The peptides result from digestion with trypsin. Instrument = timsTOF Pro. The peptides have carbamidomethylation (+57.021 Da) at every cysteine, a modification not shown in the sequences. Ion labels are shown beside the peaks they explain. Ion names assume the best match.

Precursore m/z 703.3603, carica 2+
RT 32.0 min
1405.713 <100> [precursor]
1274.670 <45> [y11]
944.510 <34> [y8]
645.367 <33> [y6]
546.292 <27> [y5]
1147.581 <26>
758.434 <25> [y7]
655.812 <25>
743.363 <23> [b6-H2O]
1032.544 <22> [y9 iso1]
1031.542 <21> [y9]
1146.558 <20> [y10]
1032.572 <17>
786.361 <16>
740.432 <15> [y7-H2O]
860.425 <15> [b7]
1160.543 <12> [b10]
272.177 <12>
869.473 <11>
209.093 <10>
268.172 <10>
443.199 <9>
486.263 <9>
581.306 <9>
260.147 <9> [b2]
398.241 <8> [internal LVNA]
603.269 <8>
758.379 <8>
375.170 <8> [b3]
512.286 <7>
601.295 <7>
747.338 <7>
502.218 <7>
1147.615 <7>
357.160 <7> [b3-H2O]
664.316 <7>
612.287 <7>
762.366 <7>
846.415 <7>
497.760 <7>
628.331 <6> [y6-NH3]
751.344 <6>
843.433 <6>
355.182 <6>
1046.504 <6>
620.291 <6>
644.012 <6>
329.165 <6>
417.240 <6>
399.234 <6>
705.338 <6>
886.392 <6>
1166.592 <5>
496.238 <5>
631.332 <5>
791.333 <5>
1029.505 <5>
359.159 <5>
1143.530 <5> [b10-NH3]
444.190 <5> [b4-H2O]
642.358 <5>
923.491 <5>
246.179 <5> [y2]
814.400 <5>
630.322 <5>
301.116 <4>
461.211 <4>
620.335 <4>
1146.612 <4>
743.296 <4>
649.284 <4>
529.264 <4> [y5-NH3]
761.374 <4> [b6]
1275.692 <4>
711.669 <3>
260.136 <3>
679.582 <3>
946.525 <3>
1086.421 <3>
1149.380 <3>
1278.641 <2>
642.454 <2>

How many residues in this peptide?
12 amino acid residues.

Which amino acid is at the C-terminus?
That is lysine (K).

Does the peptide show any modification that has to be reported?
Yes (deamidation on N3).

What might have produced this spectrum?
* MKN[Deamidated]SWLVNADVK [0.99]

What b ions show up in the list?
b2, b3, b6, b7 and b10.

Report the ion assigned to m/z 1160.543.
The annotation at m/z 1160.543 is b10, which stands for the first 10 residues (MKNSWLVNAD), charge 1+.

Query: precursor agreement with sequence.
Theoretical m/z = 703.3608, thus error = -0.8 ppm.

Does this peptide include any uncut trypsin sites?
Count: 1. Location: after K2.